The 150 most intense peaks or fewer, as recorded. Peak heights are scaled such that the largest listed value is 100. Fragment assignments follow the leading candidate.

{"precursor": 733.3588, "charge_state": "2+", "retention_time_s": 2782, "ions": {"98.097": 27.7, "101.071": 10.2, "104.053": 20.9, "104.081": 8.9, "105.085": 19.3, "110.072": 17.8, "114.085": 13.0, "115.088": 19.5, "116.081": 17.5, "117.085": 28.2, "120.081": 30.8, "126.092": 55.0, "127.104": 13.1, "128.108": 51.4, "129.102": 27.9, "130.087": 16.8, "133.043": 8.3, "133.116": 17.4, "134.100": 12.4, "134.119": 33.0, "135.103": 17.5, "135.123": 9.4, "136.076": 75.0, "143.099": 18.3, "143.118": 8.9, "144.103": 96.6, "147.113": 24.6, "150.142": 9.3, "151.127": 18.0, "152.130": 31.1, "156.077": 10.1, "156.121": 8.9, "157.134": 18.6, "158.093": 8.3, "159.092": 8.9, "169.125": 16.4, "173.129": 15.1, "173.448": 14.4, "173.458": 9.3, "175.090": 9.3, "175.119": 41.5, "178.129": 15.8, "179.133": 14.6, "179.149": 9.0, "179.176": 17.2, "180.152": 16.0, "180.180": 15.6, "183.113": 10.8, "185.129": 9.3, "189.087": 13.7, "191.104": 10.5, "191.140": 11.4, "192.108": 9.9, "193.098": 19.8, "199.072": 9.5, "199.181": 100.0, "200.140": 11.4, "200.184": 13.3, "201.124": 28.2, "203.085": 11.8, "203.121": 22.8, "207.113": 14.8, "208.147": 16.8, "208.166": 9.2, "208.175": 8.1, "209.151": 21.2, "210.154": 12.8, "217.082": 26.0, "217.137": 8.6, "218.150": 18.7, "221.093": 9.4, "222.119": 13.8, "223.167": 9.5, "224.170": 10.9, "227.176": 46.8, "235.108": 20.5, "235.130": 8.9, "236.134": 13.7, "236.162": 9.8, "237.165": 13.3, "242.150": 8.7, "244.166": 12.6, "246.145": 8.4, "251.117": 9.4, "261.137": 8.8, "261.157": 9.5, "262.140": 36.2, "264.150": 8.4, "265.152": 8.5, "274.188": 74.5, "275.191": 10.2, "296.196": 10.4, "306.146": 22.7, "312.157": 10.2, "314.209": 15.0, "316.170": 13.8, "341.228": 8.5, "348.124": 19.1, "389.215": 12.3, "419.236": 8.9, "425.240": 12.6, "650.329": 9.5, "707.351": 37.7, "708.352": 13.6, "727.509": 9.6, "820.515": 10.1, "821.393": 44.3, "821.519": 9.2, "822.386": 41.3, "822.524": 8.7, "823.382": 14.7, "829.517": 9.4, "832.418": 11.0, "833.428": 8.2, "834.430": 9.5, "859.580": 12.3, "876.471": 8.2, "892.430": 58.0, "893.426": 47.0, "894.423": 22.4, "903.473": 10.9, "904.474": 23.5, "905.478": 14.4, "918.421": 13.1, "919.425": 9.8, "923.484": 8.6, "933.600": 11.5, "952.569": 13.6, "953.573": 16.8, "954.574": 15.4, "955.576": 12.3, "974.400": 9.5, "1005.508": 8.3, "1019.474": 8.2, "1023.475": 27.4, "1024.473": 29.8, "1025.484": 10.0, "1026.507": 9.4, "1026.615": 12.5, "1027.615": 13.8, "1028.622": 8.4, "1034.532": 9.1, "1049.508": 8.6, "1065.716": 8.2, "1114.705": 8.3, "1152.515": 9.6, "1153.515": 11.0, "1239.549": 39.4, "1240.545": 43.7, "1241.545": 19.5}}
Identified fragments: imm M 104.053, imm F 120.081, y1-17 158.093, y1 175.119, a2 199.181, a2 M+1 200.184, b2 227.176, y2 274.188, y2 M+1 275.191, b3-18 296.196, b3 314.209, int(SEM) 348.124, y3 389.215, b4-18 425.240, y5 650.329, y6 707.351, y6 M+1 708.352, y7 821.393, y8 892.430, y8 M+1 893.426, y8 M+2 894.423, y9 1023.475, y9 M+1 1024.473, y9 M+2 1025.484, y10 1152.515, y10 M+1 1153.515, y11 1239.549, y11 M+1 1240.545, y11 M+2 1241.545
Hits:
1) LLSEMANGNFDVR 0.99
PTMs: none
Calculated monoisotopic mass: 1464.7031 Da
Mass error: -0.0 ppm
Share of listed intensity explained: 31%
Cleavages seen: 10 of 12
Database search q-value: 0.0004

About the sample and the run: Conditions of this sample: organism: mouse cecal microbiota; treatment: 100% U-13C glucose labelling; medium: deoxygenated M9 medium with 0.3 g/L sodium thioglycolate; setting: anaerobic incubation. Protease for the digest: trypsin. Acquisition: HCD on Orbitrap Fusion Lumos.